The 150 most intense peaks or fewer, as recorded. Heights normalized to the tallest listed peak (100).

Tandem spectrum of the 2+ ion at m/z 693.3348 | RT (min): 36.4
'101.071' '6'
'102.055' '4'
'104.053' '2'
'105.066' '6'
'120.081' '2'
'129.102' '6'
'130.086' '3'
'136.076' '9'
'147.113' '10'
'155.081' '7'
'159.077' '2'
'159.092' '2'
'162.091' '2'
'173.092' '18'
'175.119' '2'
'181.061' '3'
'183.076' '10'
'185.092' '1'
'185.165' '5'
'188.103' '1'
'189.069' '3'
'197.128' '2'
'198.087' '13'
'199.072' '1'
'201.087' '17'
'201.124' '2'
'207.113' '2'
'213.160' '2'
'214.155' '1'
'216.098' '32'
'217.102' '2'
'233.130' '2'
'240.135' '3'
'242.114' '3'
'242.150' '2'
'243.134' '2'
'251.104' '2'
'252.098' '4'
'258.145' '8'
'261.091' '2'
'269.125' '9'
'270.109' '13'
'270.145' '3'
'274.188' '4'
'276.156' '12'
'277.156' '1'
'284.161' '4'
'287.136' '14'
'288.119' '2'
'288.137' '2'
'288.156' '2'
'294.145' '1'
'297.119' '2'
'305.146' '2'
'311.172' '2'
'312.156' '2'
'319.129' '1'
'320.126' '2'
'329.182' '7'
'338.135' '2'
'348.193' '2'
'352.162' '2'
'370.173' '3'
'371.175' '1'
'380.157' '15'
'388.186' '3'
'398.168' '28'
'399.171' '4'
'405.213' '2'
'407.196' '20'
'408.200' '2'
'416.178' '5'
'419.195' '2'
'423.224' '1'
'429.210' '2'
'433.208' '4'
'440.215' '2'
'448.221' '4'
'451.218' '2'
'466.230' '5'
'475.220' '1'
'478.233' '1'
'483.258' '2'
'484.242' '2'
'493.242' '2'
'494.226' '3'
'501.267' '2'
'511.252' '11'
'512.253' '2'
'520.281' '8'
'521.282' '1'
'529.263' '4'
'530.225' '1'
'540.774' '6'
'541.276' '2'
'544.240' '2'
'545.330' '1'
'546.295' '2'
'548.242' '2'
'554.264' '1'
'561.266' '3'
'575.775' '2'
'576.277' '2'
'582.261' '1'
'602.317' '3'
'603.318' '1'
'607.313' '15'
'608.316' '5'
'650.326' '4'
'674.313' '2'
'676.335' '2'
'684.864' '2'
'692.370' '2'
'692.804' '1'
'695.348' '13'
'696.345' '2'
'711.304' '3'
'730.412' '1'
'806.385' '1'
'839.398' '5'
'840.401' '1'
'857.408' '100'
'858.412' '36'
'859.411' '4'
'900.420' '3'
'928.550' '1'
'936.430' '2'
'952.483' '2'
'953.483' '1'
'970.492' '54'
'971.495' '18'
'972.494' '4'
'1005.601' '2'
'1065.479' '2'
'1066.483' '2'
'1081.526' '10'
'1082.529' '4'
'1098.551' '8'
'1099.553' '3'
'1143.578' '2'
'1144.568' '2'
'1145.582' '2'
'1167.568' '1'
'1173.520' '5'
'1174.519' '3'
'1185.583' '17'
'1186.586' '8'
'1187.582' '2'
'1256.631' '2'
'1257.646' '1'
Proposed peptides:
1) EASQLYSSLMEK | 99%
PTMs: none; Mass error: +0.4 ppm; Explained intensity: 76%; Order not shown by the fragments: Y6-S7
Annotation: y1 at 147.113, y2 at 276.156, y3 at 407.196, y4 at 520.281, y5 at 607.313, y7 at 857.408, y7++ at 429.210, y8 at 970.492, y9 at 1098.551, y10 at 1185.583, y11 at 1256.631, b2 at 201.087, b3 at 288.119, b4 at 416.178, b5 at 529.263, y1-H2O at 129.102, y1-NH3 at 130.086, y2-H2O at 258.145, y6-H2O at 676.335, y7-H2O at 839.398, y8-H2O at 952.483, y9-NH3 at 1081.526, y9-H2O++ at 540.774, y10-H2O at 1167.568, b2-H2O at 183.076, b3-H2O at 270.109, b4-H2O at 398.168, b5-H2O at 511.252, b6-H2O at 674.313, a1 at 102.055, a2 at 173.092, a4 at 388.186, a5 at 501.267, int(AS) at 159.077, int(SQ-CO) at 188.103, int(SQ-H2O) at 198.087, int(SL) at 201.124, int(QL-CO) at 214.155, int(SQ) at 216.098, int(QL) at 242.150, int(YS) at 251.104, int(ME) at 261.091, int(ASQ-H2O) at 269.125, int(SSL-H2O) at 270.145, int(LY) at 277.156, int(ASQ) at 287.136, int(SSL) at 288.156, int(SQL-H2O) at 311.172, int(YSS-H2O) at 320.126, int(SQL) at 329.182, int(YSS) at 338.135, int(QLY) at 405.213, int(SSLM) at 419.195, int(LYSS) at 451.218, Q immonium at 101.071, M immonium at 104.053, Y immonium at 136.076, int(SQ) M+1 at 217.102, int(ASQ) M+1 at 288.137, b4-H2O M+1 at 399.171, y3 M+1 at 408.200, b5-H2O M+1 at 512.253, y4 M+1 at 521.282, y9-H2O++ M+1 at 541.276, y5 M+1 at 608.316, y7-H2O M+1 at 840.401, y7 M+1 at 858.412, y7 M+2 at 859.411, y8-H2O M+1 at 953.483, y8 M+1 at 971.495, y8 M+2 at 972.494, y9-NH3 M+1 at 1082.529, y9 M+1 at 1099.553, y10 M+1 at 1186.586, y10 M+2 at 1187.582

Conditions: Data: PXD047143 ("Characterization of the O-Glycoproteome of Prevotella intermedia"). The origin of the sample is Prevotella intermedia ATCC 25611 = DSM 20706. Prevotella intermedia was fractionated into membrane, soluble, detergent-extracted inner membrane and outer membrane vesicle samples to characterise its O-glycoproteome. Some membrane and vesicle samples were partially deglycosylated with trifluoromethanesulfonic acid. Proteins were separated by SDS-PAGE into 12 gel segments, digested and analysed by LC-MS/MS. The sample was digested using trypsin. Spectra from Orbitrap Fusion Lumos.